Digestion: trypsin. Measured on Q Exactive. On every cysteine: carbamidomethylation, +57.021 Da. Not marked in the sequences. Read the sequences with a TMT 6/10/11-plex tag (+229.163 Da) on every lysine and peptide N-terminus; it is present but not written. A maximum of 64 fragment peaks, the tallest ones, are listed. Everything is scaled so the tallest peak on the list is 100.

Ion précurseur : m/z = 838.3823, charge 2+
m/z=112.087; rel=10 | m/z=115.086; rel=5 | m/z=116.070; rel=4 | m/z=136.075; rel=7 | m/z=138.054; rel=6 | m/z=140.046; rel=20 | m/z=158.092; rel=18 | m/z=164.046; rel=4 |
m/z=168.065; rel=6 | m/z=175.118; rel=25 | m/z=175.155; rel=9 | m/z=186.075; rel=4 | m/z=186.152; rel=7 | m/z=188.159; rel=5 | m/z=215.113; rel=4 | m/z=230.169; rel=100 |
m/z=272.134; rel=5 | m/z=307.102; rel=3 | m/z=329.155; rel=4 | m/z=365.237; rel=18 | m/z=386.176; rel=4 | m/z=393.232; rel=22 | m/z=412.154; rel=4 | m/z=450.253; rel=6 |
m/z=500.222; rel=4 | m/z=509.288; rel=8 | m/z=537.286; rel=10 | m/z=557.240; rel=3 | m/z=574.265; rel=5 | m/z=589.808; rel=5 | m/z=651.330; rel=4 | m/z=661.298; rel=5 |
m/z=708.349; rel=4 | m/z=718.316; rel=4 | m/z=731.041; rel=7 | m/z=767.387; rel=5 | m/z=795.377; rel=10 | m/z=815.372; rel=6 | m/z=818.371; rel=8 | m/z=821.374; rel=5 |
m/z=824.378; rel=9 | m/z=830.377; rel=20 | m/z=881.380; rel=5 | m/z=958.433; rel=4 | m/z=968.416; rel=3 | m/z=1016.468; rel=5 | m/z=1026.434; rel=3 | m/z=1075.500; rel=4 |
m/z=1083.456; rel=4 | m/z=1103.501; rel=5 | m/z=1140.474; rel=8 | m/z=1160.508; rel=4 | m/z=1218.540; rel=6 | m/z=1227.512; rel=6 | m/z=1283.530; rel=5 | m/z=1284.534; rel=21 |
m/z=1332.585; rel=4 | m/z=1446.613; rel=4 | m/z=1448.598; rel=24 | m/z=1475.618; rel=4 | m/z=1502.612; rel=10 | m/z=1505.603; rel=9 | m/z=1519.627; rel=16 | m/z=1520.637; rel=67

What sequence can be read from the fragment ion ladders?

From precursor m/z 838.3823 and charge 2+, the neutral mass comes to 1674.750 Da.

Reading from the C-terminal end, the y series starts at water plus a proton (19.018):
y1 175.118: +156.100 = R
y? 574.265: +399.147 = unidentified residues
y? 661.298: +87.033 = S
y? 718.316: +57.018 = G
y? 881.380: +163.064 = Y
y? 968.416: +87.036 = S
y? 1283.530: +315.114 = a gap that may be E + W (this step gives no order)
From the last y ion up to MH+: 392.23 = Y with the terminal +229.16

The b series goes from the N-terminus, and its starting value is a proton (1.007):
b1 393.232: +392.225 = Y with the terminal +229.16
b2 450.253: +57.021 = G
b3 537.286: +87.033 = S
b? 651.330: +114.044 = tentatively N, or G + G
b? 708.349: +57.019 = G
b? 795.377: +87.028 = S
b? 958.433: +163.056 = Y

Together the steps give YGS[gap 114.044]GSYGS[gap 399.147]R, with each open stretch written as its mass.

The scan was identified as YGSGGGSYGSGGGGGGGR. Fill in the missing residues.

114.044 = GG (calculated 114.043)
399.147 = GGGGGGG (calculated 399.150)
Total: 1674.755 Da calculated, 1674.750 Da from the precursor.

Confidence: high
Peaks accounted for: 112.087 (R-NH3 immonium) | 136.075 (Y immonium) | 158.092 (y1-NH3) | 175.118 (y1) | 215.113 (y2-NH3) | 230.169 (tag ion) | 272.134 (y3-NH3) | 329.155 (y4-NH3) | 365.237 (a1) | 386.176 (y5-NH3) | 393.232 (b1) | 450.253 (b2) | 500.222 (y7-NH3) | 509.288 (a3) | 537.286 (b3) | 557.240 (y8-NH3) | 574.265 (y8) | 651.330 (b5) | 661.298 (y9) | 708.349 (b6) | 718.316 (y10) | 767.387 (a7) | 795.377 (b7) | 881.380 (y11) | 958.433 (b8) | 968.416 (y12) | 1283.530 (y17)